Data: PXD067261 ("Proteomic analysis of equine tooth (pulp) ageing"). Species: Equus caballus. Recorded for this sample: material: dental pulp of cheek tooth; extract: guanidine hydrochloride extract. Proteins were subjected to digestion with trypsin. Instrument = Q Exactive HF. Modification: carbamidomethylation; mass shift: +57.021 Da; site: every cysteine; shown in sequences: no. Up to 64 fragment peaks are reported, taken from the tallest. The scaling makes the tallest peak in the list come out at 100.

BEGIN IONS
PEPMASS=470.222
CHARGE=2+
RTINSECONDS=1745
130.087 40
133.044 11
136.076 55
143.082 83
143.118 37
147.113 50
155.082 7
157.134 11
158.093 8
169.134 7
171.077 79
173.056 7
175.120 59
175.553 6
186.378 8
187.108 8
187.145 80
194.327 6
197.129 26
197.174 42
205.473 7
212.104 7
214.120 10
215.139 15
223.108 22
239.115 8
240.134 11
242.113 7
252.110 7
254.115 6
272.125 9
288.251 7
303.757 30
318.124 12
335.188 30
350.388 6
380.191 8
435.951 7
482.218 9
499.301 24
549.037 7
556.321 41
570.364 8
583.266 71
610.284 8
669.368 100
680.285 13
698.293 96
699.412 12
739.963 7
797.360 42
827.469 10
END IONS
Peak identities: y1 175.12, y3 482.22, y4 583.27, y5 698.29, y6 797.36, b2 143.08, y1-17 158.09, y2-17 318.12, y5-18 680.29, Imm-C(cam) 133.04
Likeliest peptide: AAVDTFCR (0.99)
PTMs: only the fixed ones | Monoisotopic mass: 938.4280 Da | Explained intensity: 31% | Cleavages seen: 5 of 7 | Measured neutral mass: 938.429 Da